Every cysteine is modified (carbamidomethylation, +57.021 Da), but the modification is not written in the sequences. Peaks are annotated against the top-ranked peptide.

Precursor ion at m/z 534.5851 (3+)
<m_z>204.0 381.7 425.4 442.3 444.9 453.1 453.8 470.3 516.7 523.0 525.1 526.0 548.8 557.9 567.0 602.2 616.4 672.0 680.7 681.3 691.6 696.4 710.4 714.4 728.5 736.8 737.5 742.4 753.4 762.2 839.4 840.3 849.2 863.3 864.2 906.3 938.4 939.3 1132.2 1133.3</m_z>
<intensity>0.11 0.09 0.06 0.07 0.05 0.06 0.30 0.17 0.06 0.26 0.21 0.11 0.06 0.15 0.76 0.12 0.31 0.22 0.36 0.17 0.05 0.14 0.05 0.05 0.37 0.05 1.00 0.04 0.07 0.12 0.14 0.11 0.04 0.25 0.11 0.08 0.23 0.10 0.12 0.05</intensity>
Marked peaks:
y6^2+	381.7
y7^2+	425.4
b4-17	453.1
y8^2+	453.8
b4	470.3
y10^2+	567.0
y5	602.2
y11^2+	616.4
y12-18^2+	672.0
y12^2+	680.7
b6	696.4
b13^2+	728.5
y13^2+	737.5
b7	753.4
y6	762.2
y7	849.2
y8	906.3
y10	1132.2
y10 M+1	1133.3
Potential peptides:
1. KLEVPEGSCCSAHK | 0.99
Modified residues: only the fixed ones
Theoretical neutral mass: 1600.7338 Da
Precursor error: -0.2 ppm
Matched intensity: 65%
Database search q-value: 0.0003
Organism: Akkermansia muciniphila

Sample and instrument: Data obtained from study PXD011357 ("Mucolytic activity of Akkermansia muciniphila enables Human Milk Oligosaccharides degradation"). Taxonomy: Akkermansia muciniphila ATCC BAA-835. Conditions of this sample: strain: Muc T (ATCC BAA-835); material: cells; genotype: wild type; medium: basal medium with 0.5% purified mucin; time: 15 h. Protein digestion was performed with trypsin. MS2 spectra: CID, acquired on LTQ Orbitrap. Expect fragment mass errors of up to 0.5 m/z.